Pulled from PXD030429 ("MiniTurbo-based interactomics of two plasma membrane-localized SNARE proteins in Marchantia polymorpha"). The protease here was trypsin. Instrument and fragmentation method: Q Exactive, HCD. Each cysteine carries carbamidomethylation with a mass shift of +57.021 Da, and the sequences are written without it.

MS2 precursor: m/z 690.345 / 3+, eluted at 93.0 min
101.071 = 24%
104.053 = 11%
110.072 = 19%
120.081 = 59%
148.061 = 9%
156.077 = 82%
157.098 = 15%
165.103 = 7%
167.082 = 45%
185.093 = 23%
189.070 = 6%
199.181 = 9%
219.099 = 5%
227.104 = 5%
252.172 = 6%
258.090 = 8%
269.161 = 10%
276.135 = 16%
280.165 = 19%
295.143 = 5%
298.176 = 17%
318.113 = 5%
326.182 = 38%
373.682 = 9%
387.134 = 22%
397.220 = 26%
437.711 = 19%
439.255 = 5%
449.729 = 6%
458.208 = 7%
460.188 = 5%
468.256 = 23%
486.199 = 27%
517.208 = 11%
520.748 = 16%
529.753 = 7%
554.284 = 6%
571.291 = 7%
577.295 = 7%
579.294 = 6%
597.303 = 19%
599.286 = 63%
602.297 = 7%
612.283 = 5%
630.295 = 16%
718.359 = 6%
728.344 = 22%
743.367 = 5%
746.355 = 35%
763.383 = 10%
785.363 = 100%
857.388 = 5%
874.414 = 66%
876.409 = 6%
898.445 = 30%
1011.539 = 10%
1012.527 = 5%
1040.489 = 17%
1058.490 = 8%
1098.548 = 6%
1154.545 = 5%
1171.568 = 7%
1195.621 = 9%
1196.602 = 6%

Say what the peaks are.
Q immonium at 101.071, M immonium at 104.053, H immonium at 110.072, F immonium at 120.081, y1 at 156.077, internal PS-CO at 157.098, internal PS-H2O at 167.082, internal PS at 185.093, internal GM at 189.070, internal PE at 227.104, b2 at 258.090, y2 at 269.161, internal FQ at 276.135, internal PSL-H2O at 280.165, internal PSL at 298.176, internal GME at 318.113, y3 at 326.182, b3 at 387.134, y4 at 397.220, internal PEVL at 439.255, y9++ at 449.729, a4 at 458.208, y5 at 468.256, b4 at 486.199, a5 at 571.291, y6-H2O at 579.294, y6 at 597.303, b5 at 599.286, a6 at 718.359, y7 at 728.344, b6 at 746.355, y8 at 785.363, b7-NH3 at 857.388, b7 at 874.414, y9 at 898.445, y10 at 1011.539, b9-H2O at 1040.489, b9 at 1058.490, y11 at 1098.548, b10-NH3 at 1154.545, b10 at 1171.568, y12 at 1195.621

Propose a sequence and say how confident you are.
CPEVLFQPSLIGMEAAGIH [firm]

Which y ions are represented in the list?
y1, y2, y3, y4, y5, y6, y7, y8, y9, y10, y11 and y12.

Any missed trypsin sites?
Count: 0.

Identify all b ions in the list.
b2, b3, b4, b5, b6, b7, b9 and b10.

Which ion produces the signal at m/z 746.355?
The signal at m/z 746.355 corresponds to b6, namely the first 6 residues (CPEVLF), charge 1+.